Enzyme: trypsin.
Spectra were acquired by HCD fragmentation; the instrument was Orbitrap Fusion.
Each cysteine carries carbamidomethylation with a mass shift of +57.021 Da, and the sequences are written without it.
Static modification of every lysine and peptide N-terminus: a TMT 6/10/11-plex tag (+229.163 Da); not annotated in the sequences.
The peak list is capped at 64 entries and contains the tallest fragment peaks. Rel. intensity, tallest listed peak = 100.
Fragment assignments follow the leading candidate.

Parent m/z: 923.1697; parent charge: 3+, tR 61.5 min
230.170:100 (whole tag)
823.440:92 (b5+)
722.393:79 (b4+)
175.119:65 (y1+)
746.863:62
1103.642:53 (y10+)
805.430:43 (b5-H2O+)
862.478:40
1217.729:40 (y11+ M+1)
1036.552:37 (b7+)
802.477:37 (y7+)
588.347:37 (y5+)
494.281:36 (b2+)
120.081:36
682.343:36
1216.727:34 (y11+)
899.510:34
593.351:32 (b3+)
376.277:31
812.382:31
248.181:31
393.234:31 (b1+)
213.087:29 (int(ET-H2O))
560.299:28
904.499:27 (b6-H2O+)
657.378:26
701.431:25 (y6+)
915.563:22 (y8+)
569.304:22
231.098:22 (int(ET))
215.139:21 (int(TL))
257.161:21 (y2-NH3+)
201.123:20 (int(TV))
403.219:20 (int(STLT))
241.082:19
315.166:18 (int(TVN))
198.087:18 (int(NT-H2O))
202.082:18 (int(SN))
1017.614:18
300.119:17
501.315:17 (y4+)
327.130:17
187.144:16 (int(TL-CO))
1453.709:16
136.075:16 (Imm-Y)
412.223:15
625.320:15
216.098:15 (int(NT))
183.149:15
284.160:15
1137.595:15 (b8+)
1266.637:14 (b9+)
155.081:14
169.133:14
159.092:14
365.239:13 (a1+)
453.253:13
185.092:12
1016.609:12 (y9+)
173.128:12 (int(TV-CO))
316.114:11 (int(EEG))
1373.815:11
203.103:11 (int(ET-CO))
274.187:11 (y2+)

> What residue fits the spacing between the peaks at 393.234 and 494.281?
Taking the difference yields 101.047, in agreement with threonine (T), residue mass 101.048.

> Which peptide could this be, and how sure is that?
YTVETVNTEEGVISTLTISNIVR
Confidence: 99%

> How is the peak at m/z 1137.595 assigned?
The ion b8+ gives the peak at m/z 1137.595; it corresponds to the first 8 residues (YTVETVNT), charge 1+.

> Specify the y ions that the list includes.
y1, y2, y4, y5, y6, y7, y8, y9, y10 and y11.

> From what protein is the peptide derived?
Kirre like nephrin family adhesion molecule 3 (Kirrel3, A0A8I5ZQV3), residues 468 to 490.